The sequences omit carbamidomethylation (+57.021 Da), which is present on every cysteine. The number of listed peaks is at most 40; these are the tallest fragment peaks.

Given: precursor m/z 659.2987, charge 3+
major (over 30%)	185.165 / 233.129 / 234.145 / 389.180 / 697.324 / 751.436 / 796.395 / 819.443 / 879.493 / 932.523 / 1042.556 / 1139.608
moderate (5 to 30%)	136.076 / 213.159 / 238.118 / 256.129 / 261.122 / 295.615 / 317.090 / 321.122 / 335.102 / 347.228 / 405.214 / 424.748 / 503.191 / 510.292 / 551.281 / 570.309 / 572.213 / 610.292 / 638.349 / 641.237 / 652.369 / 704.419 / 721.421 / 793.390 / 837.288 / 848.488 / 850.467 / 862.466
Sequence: CSSPASSCPYQIQYLSK
Confidence in the match: very high, 99%
Formula: C84H130N22O29S2; Mass error: -3.7 ppm; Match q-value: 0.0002; Neutral mass: 1974.874 Da
Peak assignments: 234.145 -> y2 +SK, 347.228 -> y3 +L, 510.292 -> y4 +Y, 638.349 -> y5 +Q, 751.436 -> y6 +I, 879.493 -> y7 +Q, 1042.556 -> y8 +Y, 1139.608 -> y9 +P, 570.309 -> y9^2, 335.102 -> b3 +CSS, 503.191 -> b5 +PA, 837.288 -> b8 +SSC, 862.466 -> y7-17, 317.090 -> b3-18, 572.213 -> b6-18, 233.129 -> int PY-28, 238.118 -> int SPA-18, 256.129 -> int SPA, 261.122 -> int PY, 389.180 -> int PYQ, 405.214 -> int YQI, 793.390 -> int PYQIQY, 136.076 -> imm Y

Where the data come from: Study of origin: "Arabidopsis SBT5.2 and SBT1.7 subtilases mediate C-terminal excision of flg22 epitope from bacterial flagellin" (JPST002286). The protein sample was treated with trypsin for digestion. The fragmentation method was HCD, and the measurements were made on Q Exactive.